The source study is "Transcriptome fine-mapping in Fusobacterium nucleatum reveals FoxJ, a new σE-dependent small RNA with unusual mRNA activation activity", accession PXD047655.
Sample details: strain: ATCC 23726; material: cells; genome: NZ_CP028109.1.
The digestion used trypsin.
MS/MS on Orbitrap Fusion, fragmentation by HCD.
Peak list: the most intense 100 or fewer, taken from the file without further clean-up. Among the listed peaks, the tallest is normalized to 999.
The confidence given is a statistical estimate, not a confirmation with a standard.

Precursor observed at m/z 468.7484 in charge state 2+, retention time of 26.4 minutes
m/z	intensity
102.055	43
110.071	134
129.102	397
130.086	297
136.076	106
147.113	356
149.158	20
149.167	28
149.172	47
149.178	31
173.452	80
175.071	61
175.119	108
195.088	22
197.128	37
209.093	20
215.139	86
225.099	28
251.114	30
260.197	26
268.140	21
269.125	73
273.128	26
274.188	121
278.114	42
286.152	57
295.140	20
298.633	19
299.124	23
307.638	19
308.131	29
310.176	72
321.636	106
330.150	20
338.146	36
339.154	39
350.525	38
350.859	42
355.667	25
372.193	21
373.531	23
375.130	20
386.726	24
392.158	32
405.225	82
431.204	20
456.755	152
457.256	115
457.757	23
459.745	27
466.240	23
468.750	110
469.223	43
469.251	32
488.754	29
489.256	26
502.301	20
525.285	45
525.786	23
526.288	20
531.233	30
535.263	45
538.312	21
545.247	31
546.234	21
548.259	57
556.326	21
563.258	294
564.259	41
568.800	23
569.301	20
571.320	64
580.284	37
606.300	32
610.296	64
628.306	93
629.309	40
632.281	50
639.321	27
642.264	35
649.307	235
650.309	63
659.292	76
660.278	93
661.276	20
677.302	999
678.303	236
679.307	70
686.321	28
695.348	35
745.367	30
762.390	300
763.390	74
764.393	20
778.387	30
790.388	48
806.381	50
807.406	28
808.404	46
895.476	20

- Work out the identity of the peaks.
  677.302	b5
129.102	y1-H2O
147.113	y1
762.390	a6
130.086	y1-NH3
563.258	b4
678.303	b5 13C
649.307	a5
468.750	precursor²⁺
136.076	Y immonium
660.278	b5-NH3
659.292	b5-H2O
763.390	a6 13C
269.125	b2-NH3
679.307	b5 13C2
650.309	a5 13C
548.259	internal-RYNN
286.152	b2
790.388	b6
535.263	a4
102.055	a1
278.114	internal-YN
564.259	b4 13C
339.154	b5²⁺
469.251	precursor²⁺ 13C
392.158	internal-YNN
545.247	b4-H2O
459.745	precursor-H2O²⁺
260.197	y2
273.128	b4-H2O²⁺
268.140	b2-H2O
546.234	b4-NH3
661.276	b5-NH3 13C
764.393	a6 13C2
330.150	b5-H2O²⁺
431.204	b3-H2O

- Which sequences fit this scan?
  ERYNNIK - probable